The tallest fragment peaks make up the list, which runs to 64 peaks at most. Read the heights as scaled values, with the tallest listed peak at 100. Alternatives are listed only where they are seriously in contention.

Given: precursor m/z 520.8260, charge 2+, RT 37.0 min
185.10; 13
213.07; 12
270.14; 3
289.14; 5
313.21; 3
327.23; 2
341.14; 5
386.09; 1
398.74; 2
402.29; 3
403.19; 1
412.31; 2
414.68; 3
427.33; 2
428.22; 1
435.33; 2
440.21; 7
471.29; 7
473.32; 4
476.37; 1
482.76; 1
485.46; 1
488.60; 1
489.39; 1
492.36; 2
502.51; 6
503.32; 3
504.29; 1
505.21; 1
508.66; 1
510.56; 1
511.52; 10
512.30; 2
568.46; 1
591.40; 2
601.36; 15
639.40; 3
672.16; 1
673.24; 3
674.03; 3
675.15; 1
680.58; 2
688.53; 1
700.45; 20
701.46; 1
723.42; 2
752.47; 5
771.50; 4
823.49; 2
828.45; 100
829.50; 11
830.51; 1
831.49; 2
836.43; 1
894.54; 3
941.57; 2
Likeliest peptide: VIGAVQAIAAK
Estimated confidence: 0.99
Not ruled out: none
Mods: none
Elemental formula: C47H85N13O13
Calculated mass: 1039.6390 Da
Error: -1.5 ppm
Matched intensity: 81%
Cleavages seen: 10 of 10
Measured neutral mass: 1039.637 Da
Order not shown by the fragments: none
Labelled peaks:
185.10	a2
213.07	b2
270.14	b3
289.14	y3
313.21	a4
341.14	b4
402.29	y4
403.19	y4 13C
412.31	a5
414.68	y9^2+
440.21	b5
471.29	y10^2+
473.32	y5
511.52	parent-H2O^2+
601.36	y6
639.40	b7
700.45	y7
701.46	y7 13C
752.47	b8
771.50	y8
823.49	b9
828.45	y9
829.50	y9 13C
894.54	b10

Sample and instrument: Enzyme used for proteolysis: trypsin. Acquisition details: instrument LTQ Orbitrap Velos, fragmentation CID. Fragment tolerance: 0.5 m/z.